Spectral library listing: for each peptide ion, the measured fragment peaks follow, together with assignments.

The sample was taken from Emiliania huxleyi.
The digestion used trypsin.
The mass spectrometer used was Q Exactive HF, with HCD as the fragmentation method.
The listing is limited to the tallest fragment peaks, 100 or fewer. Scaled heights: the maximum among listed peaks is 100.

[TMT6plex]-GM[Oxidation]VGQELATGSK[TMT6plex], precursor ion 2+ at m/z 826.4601
mz 104.870 intens 1
mz 110.072 intens 1
mz 136.076 intens 1
mz 155.118 intens 1
mz 156.123 intens 1
mz 158.093 intens 2
mz 159.301 intens 1
mz 169.061 intens 1
mz 173.150 intens 8
mz 175.119 intens 5
mz 175.156 intens 2
mz 176.160 intens 6
mz 186.153 intens 10
mz 188.160 intens 9
mz 212.104 intens 1
mz 229.167 intens 5
mz 230.170 intens 100 "whole tag"
mz 245.181 intens 2
mz 247.197 intens 1
mz 248.181 intens 8
mz 259.197 intens 8 "a1"
mz 273.212 intens 6
mz 286.189 intens 1
mz 287.192 intens 22 "b1"
mz 301.208 intens 3
mz 301.244 intens 2
mz 313.244 intens 2
mz 315.129 intens 1 "internal GQE"
mz 330.234 intens 1
mz 342.234 intens 12
mz 343.255 intens 1
mz 344.214 intens 1
mz 345.197 intens 2
mz 358.229 intens 1
mz 363.603 intens 1
mz 370.229 intens 27 "b2-CH4SO"
mz 371.176 intens 2
mz 376.276 intens 30 "y1"
mz 378.181 intens 1
mz 393.234 intens 1
mz 400.277 intens 1
mz 400.918 intens 1
mz 402.256 intens 1
mz 415.287 intens 19
mz 426.181 intens 1
mz 434.227 intens 10 "b2"
mz 441.303 intens 13
mz 455.279 intens 1
mz 463.308 intens 7 "y2"
mz 464.250 intens 1
mz 469.298 intens 13 "b3-CH4SO"
mz 491.606 intens 1
mz 492.653 intens 1
mz 505.300 intens 2 "a3"
mz 520.330 intens 26 "y3"
mz 526.319 intens 9 "b4-CH4SO"
mz 535.094 intens 1
mz 543.346 intens 4
mz 585.290 intens 1
mz 602.000 intens 1
mz 603.369 intens 1 "y4-H2O"
mz 613.351 intens 1
mz 621.376 intens 14 "y4"
mz 626.382 intens 6
mz 636.343 intens 1
mz 654.377 intens 11 "b5-CH4SO"
mz 692.414 intens 11 "y5"
mz 755.426 intens 5
mz 783.421 intens 17 "b6-CH4SO"
mz 785.452 intens 2
mz 793.959 intens 4
mz 794.459 intens 42 "p-CH4SO²⁺"
mz 805.499 intens 10 "y6"
mz 835.391 intens 1
mz 852.003 intens 1
mz 868.510 intens 2
mz 896.504 intens 10 "b7-CH4SO"
mz 916.531 intens 2 "y7-H2O"
mz 934.541 intens 7 "y7"
mz 967.541 intens 13 "b8-CH4SO"
mz 978.457 intens 1
mz 1031.540 intens 1 "b8"
mz 1045.574 intens 2 "y8-NH3"
mz 1062.598 intens 2 "y8"
mz 1068.589 intens 4 "b9-CH4SO"
mz 1119.622 intens 6 "y9"
mz 1413.307 intens 2
mz 1413.411 intens 5
mz 1429.781 intens 2
mz 1431.786 intens 4
mz 1432.792 intens 4
mz 1433.788 intens 6
mz 1490.203 intens 1
Assignment confidence: 99%

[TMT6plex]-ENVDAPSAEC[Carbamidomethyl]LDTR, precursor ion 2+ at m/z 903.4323
mz 100.051 intens 2
mz 112.087 intens 3 "Imm-R-NH3"
mz 115.087 intens 4
mz 116.071 intens 1
mz 136.076 intens 1
mz 144.077 intens 5
mz 157.109 intens 2 "y1-H2O"
mz 158.093 intens 13 "y1-NH3"
mz 167.082 intens 4
mz 173.150 intens 5
mz 175.119 intens 20 "y1"
mz 176.160 intens 2
mz 186.153 intens 5
mz 188.160 intens 6
mz 216.135 intens 1
mz 217.118 intens 1
mz 229.167 intens 1
mz 230.171 intens 48 "whole tag"
mz 232.141 intens 7
mz 233.635 intens 1
mz 238.119 intens 4 "internal APS-H2O"
mz 241.130 intens 4
mz 246.128 intens 4
mz 256.130 intens 2 "internal APS"
mz 258.157 intens 5 "y2-H2O"
mz 259.140 intens 9 "y2-NH3"
mz 270.109 intens 1
mz 273.213 intens 3
mz 276.167 intens 100 "y2"
mz 301.208 intens 4
mz 331.218 intens 15 "a1"
mz 344.164 intens 2
mz 359.213 intens 23 "b1"
mz 374.168 intens 1 "y3-NH3"
mz 376.240 intens 1
mz 376.276 intens 5
mz 385.172 intens 4 "internal PSAE"
mz 391.194 intens 2 "y3"
mz 428.235 intens 3
mz 445.261 intens 7 "a2"
mz 454.193 intens 1
mz 456.229 intens 2 "b2-NH3"
mz 459.279 intens 1
mz 472.254 intens 1
mz 473.256 intens 26 "b2"
mz 474.241 intens 2
mz 526.317 intens 1
mz 544.329 intens 14 "a3"
mz 572.324 intens 10 "b3"
mz 572.360 intens 1
mz 580.365 intens 1
mz 589.351 intens 1
mz 615.367 intens 2
mz 664.308 intens 6 "y5"
mz 669.343 intens 1 "b4-H2O"
mz 686.346 intens 1
mz 687.352 intens 49 "b4"
mz 758.389 intens 13 "b5"
mz 827.705 intens 1
mz 839.519 intens 3
mz 841.137 intens 1
mz 942.475 intens 4 "b7"
mz 951.421 intens 1 "y8"
mz 995.499 intens 1 "b8-H2O"
mz 1013.508 intens 1 "b8"
mz 1036.665 intens 1
mz 1048.472 intens 7 "y9"
mz 1110.796 intens 1
mz 1119.508 intens 10 "y10"
mz 1222.718 intens 1
mz 1413.531 intens 1
mz 1413.773 intens 2
mz 1530.696 intens 1 "b12"
mz 1827.410 intens 1
Assignment confidence: 99%